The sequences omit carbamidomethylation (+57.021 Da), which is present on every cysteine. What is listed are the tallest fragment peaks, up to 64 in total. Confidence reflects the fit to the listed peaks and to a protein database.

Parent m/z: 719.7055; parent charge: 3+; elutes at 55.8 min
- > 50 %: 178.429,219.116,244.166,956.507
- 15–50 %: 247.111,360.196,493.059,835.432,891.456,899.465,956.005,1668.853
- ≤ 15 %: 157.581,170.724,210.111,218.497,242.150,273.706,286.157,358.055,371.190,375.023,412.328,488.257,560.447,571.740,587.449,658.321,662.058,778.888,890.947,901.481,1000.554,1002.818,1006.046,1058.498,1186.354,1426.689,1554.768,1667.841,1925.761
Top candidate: M[Oxidation]VLQLQQGDQVWVEKDPK
Posterior probability: 0.90
Formula: C95H153N25O30S; Calculated monoisotopic mass: 2156.0936 Da; Error: +0.5 ppm; Intensity explained: 54%; Backbone bonds with an ion: 7 of 17; Protein's organism: Homo sapiens; Precursor neutral mass: 2156.095 Da; Peptide ends: one end was not made by the enzyme; Residues whose order the peaks leave open: M1-V2, Q6-Q10, W12-D16, P17-K18
Peak assignments: {"a2": 219.116, "int. LQ": 242.150, "y2": 244.166, "b2": 247.111, "int. VW": 286.157, "b3": 360.196, "b4": 488.257, "y13(2+)": 778.888, "y14(2+)": 835.432, "b15-NH3(2+)": 891.456, "y15(2+)": 899.465, "y7": 901.481, "y16(2+)": 956.005, "y16(2+) M+1": 956.507, "y8": 1000.554}

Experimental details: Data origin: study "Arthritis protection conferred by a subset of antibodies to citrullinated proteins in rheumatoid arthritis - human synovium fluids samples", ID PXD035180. Species sampled: Homo sapiens. Recorded for this sample: material: synovial fluid, immunoprecipitated; clinical group: rheumatoid arthritis. Protein cleavage by trypsin. Acquisition details: instrument Orbitrap Fusion Lumos, fragmentation HCD.